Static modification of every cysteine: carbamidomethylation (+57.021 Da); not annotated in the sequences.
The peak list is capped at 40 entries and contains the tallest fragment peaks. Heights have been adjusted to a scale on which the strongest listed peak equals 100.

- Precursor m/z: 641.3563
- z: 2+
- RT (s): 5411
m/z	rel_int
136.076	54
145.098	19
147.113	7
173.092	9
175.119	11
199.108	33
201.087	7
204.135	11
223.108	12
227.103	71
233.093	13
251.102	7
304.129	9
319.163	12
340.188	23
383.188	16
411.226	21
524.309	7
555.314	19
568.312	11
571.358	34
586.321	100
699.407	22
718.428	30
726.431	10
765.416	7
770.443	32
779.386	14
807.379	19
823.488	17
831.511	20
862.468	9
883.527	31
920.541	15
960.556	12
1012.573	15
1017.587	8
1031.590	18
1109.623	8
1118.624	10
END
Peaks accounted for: 145.098: a2 | 147.113: y1 | 173.092: b2 | 204.135: y2 | 319.163: y3 | 340.188: internal-PEI | 411.226: internal-APEI | 524.309: internal-PEIAL | 555.314: y11 2+ | 568.312: y6-H2O | 586.321: y6 | 699.407: y7 | 770.443: y8 | 883.527: y9 | 1012.573: y10 | 1109.623: y11
Sequences that fit:
1. TAPEIALPGLDGK | 99%
PTMs: none | Formula: C57H96N14O19 | Precursor mass error: +0.3 ppm | Explained intensity: 43% | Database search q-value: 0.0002 | Source protein: Ubiquitin-fold modifier-conjugating enzyme 1 (A0A8R2M5Z3) | Protein positions: 93-105 | Taxon: Bombyx mori | Observed mass: 1280.698 Da | Order not fixed by the main ion series: T1-A2, P8-L10
Probable co-eluting peptide: YSAELFPTVVR, charge 2, m/z 641.35; its peaks: 175.119: y1 | 251.102: b2 | 571.358: y5 | 718.428: y6 | 831.511: y7 | 960.556: y8 | 1031.590: y9 | 1118.624: y10

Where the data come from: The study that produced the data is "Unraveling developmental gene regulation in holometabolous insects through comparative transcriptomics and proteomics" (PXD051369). The sample under study is from Bombyx mori. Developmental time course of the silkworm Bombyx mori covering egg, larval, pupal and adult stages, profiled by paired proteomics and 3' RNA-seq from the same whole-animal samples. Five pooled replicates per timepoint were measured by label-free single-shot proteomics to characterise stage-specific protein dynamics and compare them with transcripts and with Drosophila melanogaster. Proteolytic enzyme: trypsin. Instrument and fragmentation method: Orbitrap Exploris 480, HCD.